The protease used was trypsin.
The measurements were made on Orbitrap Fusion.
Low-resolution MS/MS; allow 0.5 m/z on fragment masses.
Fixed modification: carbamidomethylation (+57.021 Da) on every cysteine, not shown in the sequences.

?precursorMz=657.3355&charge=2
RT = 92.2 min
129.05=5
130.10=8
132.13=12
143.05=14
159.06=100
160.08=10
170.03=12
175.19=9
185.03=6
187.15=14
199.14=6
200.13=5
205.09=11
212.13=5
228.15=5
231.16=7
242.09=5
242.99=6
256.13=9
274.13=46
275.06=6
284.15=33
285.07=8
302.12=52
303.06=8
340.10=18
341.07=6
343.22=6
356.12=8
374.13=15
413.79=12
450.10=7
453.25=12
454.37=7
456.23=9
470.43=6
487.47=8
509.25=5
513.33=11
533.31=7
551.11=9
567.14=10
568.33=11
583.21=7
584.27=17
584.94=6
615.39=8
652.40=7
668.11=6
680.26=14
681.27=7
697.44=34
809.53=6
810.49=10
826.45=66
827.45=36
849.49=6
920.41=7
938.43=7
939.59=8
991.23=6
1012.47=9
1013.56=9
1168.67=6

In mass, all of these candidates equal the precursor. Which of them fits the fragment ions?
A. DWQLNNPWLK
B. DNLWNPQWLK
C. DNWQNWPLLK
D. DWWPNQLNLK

DWWPNQLNLK (D). b and y ion matches: 2 for A, 1 for B, 2 for C and 8 for D.

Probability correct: 98%
Peaks accounted for:
y(1)-H2O: 129.05
y(1)-NH3: 130.10
imm. W: 159.06
y(2)-H2O: 242.09
a(2): 274.13
b(2)-H2O: 284.15
b(2): 302.12
y(3)-H2O: 356.12
y(3): 374.13
y(7)²⁺: 413.79
y(4): 487.47
b(4)-H2O: 567.14
y(5): 615.39
y(7): 826.45
y(7) 13C: 827.45
y(8): 1012.47